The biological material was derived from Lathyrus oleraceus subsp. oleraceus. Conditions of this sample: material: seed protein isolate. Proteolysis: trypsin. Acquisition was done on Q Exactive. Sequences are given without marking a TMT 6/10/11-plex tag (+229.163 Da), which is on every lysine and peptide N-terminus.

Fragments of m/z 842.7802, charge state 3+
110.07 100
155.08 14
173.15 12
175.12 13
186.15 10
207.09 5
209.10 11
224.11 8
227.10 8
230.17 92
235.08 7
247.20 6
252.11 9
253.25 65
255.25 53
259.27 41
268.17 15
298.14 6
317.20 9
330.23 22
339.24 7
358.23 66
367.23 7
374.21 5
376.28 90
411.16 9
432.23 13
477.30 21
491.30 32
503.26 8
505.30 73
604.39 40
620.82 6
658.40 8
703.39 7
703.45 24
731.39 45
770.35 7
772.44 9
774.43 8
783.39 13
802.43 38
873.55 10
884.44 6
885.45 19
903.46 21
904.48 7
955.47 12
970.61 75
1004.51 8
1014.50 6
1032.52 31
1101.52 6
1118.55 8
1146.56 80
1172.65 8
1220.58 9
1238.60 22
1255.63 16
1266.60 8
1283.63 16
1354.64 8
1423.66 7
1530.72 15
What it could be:
1. QFPEATENHASDPGLVLDK | 99%
Chemical formula: C106[13C]8H178N26[15N]2O36; Bond coverage: 12 of 18; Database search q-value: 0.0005; Precursor neutral mass: 2525.319 Da; Peptide ends: one end was not made by the enzyme
Assignments:
110.07 → imm. H
230.17 → tag ion
376.28 → y1
1146.56 → b8
970.61 → y7
505.30 → b2
358.23 → b1
731.39 → b4
604.39 → y3
802.43 → b5
491.30 → y2
1032.52 → b7
703.45 → y4
330.23 → a1
477.30 → a2
1255.63 → a9
1283.63 → b9
268.17 → PGL internal
155.08 → PG internal
209.10 → HA internal
252.11 → NH internal
411.16 → HASD internal
224.11 → NH-28 internal
227.10 → PE internal
1266.60 → b9-17
774.43 → a5
770.35 → b12-17^2
367.23 → PGLV internal
298.14 → PEA internal